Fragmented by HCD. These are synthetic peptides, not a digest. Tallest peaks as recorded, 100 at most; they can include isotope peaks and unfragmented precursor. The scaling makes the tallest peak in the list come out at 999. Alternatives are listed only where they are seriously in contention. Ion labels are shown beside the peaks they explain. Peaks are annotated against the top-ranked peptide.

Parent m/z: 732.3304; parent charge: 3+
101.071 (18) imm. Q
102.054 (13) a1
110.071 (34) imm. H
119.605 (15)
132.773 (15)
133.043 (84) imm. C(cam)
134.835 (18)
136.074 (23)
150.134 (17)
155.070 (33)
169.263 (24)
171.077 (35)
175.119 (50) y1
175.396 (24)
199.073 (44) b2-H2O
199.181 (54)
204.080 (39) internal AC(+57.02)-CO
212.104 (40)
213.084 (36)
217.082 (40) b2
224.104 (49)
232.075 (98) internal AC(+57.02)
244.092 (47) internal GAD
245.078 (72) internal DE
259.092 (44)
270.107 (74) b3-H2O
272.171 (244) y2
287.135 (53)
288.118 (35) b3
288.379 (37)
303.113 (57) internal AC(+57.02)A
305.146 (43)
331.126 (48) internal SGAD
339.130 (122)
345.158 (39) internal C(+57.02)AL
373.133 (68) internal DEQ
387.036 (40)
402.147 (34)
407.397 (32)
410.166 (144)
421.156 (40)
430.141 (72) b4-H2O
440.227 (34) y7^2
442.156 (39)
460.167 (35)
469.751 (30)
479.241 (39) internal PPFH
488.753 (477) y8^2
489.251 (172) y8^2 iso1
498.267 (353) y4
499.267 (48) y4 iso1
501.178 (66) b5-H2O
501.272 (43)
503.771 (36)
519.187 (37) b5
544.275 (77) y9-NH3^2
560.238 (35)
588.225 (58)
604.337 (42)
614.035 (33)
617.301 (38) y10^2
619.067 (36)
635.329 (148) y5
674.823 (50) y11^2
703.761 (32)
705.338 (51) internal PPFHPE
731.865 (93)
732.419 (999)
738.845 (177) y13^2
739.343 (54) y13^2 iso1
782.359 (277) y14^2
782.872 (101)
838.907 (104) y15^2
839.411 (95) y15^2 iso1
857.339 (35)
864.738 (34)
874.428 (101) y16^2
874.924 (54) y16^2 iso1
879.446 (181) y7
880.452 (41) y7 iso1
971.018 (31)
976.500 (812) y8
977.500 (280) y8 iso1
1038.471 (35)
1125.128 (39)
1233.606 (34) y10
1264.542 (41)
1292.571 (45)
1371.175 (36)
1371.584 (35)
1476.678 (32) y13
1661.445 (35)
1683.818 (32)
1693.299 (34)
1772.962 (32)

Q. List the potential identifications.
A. ESAC(+57.02)ALSGADEQPPFHPEPR (prob. 0.99)

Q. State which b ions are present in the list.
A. b2, b3 and b5.

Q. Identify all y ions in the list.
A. y1, y2, y4, y5, y7, y8, y10, y11, y13, y14, y15 and y16.

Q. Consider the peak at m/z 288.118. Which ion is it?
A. Ion: b3. m/z: 288.118. Corresponds to the first 3 residues (ESA), charge 1+.